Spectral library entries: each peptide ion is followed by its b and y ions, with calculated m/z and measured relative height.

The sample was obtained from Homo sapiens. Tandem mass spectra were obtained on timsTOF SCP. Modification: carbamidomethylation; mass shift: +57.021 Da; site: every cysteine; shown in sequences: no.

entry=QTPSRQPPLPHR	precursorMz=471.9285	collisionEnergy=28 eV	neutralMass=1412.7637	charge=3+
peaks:
mz 844.479 abund 127 (y7)
mz 716.420 abund 188 (y6)
mz 698.358 abund 192 (b6)
mz 643.360 abund 94 (y11²⁺)
mz 620.333 abund 98 (b11²⁺)
mz 619.367 abund 358 (y5)
mz 592.836 abund 999 (y10²⁺)
mz 570.299 abund 146 (b5)
mz 544.310 abund 262 (y9²⁺)
mz 522.315 abund 137 (y4)
mz 500.794 abund 105 (y8²⁺)
mz 409.231 abund 403 (y3)
mz 398.209 abund 115 (b7²⁺)
mz 358.714 abund 209 (y6²⁺)
mz 349.683 abund 203 (b6²⁺)
mz 327.166 abund 207 (b3)
mz 312.178 abund 170 (y2)
mz 310.187 abund 81 (y5²⁺)
$$$$

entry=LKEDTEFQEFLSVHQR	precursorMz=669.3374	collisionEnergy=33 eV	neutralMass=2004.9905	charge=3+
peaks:
mz 1267.584 abund 282 (b10)
mz 1120.516 abund 339 (b9)
mz 1015.532 abund 446 (y8)
mz 991.473 abund 30 (b8)
mz 946.961 abund 104 (y15²⁺)
mz 886.489 abund 184 (y7)
mz 882.913 abund 426 (y14²⁺)
mz 863.415 abund 174 (b7)
mz 818.392 abund 359 (y13²⁺)
mz 760.878 abund 295 (y12²⁺)
mz 739.421 abund 349 (y6)
mz 734.354 abund 131 (b12²⁺)
mz 716.346 abund 305 (b6)
mz 645.833 abund 436 (y10²⁺)
mz 626.337 abund 999 (y5)
mz 587.304 abund 278 (b5)
mz 572.299 abund 362 (y9²⁺)
mz 560.761 abund 355 (b9²⁺)
mz 539.305 abund 285 (y4)
mz 508.270 abund 439 (y8²⁺)
mz 496.240 abund 557 (b8²⁺)
mz 486.256 abund 386 (b4)
mz 443.748 abund 858 (y7²⁺)
mz 440.236 abund 885 (y3)
mz 432.211 abund 94 (b7²⁺)
mz 371.229 abund 221 (b3)
mz 303.178 abund 580 (y2)
mz 242.186 abund 644 (b2)
$$$$

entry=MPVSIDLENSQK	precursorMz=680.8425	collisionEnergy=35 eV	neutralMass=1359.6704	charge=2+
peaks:
mz 1033.516 abund 999 (y9)
mz 946.484 abund 666 (y8)
mz 885.439 abund 621 (b8)
mz 718.373 abund 611 (y6)
mz 528.285 abund 899 (b5)
mz 328.169 abund 644 (b3)
$$$$

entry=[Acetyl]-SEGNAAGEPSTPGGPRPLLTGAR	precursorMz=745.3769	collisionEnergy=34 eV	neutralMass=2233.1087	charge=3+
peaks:
mz 988.519 abund 346 (y21²⁺)
mz 867.468 abund 478 (y18²⁺)
mz 831.950 abund 999 (y17²⁺)
mz 803.439 abund 290 (y16²⁺)
mz 758.295 abund 296 (b8)
mz 754.342 abund 170 (b16²⁺)
mz 738.918 abund 463 (y15²⁺)
mz 690.391 abund 343 (y14²⁺)
mz 646.875 abund 226 (y13²⁺)
mz 629.253 abund 223 (b7)
mz 596.352 abund 422 (y12²⁺)
mz 572.231 abund 548 (b6)
mz 501.194 abund 820 (b5)
mz 490.804 abund 208 (y9²⁺)
mz 430.157 abund 296 (b4)
mz 259.092 abund 328 (b2)
$$$$

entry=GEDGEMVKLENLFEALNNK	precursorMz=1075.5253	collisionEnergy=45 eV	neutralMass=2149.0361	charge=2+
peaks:
mz 1062.558 abund 290 (y9)
mz 959.450 abund 299 (b9)
mz 718.271 abund 999 (b7)
mz 619.203 abund 359 (b6)
mz 559.320 abund 606 (y5)
mz 375.199 abund 734 (y3)
mz 261.156 abund 239 (y2)
$$$$

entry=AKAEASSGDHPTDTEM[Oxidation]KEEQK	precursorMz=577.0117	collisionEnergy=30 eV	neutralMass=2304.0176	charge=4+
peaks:
mz 1038.477 abund 141 (y8)
mz 954.428 abund 339 (b10)
mz 953.410 abund 259 (y17²⁺)
mz 937.430 abund 269 (y7)
mz 917.892 abund 217 (y16²⁺)
mz 874.376 abund 302 (y15²⁺)
mz 744.835 abund 410 (y12²⁺)
mz 702.342 abund 363 (b8)
mz 676.306 abund 462 (y11²⁺)
mz 661.352 abund 325 (y5)
mz 627.780 abund 561 (y10²⁺)
mz 577.256 abund 999 (y9²⁺)
mz 576.768 abund 641 (b12²⁺)
mz 519.742 abund 556 (y8²⁺)
mz 477.717 abund 504 (b10²⁺)
mz 469.218 abund 490 (y7²⁺)
$$$$